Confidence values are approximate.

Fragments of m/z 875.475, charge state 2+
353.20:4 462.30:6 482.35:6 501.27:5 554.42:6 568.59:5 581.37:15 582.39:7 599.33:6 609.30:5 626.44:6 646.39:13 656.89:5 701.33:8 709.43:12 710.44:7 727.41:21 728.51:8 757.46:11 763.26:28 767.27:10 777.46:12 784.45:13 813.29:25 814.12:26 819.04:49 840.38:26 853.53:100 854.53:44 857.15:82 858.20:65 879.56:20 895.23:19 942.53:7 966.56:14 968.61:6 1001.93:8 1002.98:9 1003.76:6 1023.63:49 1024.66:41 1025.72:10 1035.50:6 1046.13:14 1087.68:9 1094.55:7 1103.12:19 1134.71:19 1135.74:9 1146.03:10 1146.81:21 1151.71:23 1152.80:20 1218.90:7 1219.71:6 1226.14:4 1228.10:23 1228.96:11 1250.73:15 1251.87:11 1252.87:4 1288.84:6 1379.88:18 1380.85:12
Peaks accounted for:
  353.20 b4-H2O
  462.30 y4
  482.35 b5-H2O
  581.37 b6-H2O
  599.33 b6
  609.30 y5
  709.43 b7-H2O
  727.41 b7
  728.51 b7 M+1
  784.45 b8
  819.04 y15^2+
  853.53 y7
  854.53 y7 M+1
  879.56 b9-H2O
  966.56 y8
  1023.63 y9
  1134.71 y10-NH3
  1135.74 y10-NH3 M+1
  1151.71 y10
  1152.80 y10 M+1
  1250.73 y11
  1251.87 y11 M+1
  1288.84 b12
  1379.88 y12
  1380.85 y12 M+1
Shortlist: {"LGTVEVQGLPFFDTVK": 0.99}
Chemical formula: C82H128N18O24 | Calculated monoisotopic mass: 1748.9349 Da | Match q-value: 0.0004 | Residues the ladder does not order: G2-V4, P10-F11, D13-K16

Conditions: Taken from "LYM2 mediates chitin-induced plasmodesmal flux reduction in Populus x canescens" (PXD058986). The sample originates from Populus tremula x Populus alba. Cleavage enzyme: trypsin. Recorded on LTQ Orbitrap Velos. Expect fragment mass errors of up to 0.5 m/z.